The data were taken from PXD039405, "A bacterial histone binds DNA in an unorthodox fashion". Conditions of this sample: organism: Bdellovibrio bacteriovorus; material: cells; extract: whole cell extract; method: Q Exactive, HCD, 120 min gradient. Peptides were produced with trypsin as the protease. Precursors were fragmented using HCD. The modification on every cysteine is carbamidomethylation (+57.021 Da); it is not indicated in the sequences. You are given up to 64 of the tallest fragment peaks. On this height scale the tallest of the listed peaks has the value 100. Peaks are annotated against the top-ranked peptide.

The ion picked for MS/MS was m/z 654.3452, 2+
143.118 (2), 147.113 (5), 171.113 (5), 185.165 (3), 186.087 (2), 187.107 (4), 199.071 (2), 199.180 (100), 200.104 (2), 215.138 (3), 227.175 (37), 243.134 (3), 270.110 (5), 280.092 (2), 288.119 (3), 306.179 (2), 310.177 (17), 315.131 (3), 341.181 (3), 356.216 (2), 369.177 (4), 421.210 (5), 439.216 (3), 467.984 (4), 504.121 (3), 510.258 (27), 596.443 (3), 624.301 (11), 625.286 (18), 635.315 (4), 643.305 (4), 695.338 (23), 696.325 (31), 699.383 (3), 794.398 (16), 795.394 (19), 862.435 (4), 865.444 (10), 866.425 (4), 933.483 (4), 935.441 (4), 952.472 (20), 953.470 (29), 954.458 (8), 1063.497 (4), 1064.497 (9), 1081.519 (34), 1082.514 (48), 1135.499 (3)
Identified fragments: y1+ +K = 147.113 | y2+ +Y = 310.177 | y3+ +E = 439.216 | y4+ +A = 510.258 | y5+ +N = 624.301 | y6+ +A = 695.338 | y7+ +V = 794.398 | y8+ +A = 865.444 | y9+ +S = 952.472 | y10+ +E = 1081.519 | b2+ +LI = 227.175 | b3+ +E = 356.216 | y3-H2O+ = 421.210 | y9-NH3+ = 935.441 | y10-H2O+ = 1063.497 | y10-NH3+ = 1064.497 | a2+ = 199.180 | int. AV-CO = 143.118 | int. AV = 171.113 | int. AN = 186.087 | int. IE-CO = 215.138 | int. IE = 243.134 | int. ESA-H2O = 270.110 | int. ESA = 288.119 | int. NAE = 315.131
Candidate: LIESAVANAEYK
Chance of being right: 0.99
Mods: none
Monoisotopic mass: 1306.6769 Da
Matched intensity: 63%
Backbone bonds with an ion: 10 of 11
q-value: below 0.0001
From protein: Large ribosomal subunit protein uL22 (rplV, Q6MJ19)
Location: 50-61
Residues whose order the peaks leave open: none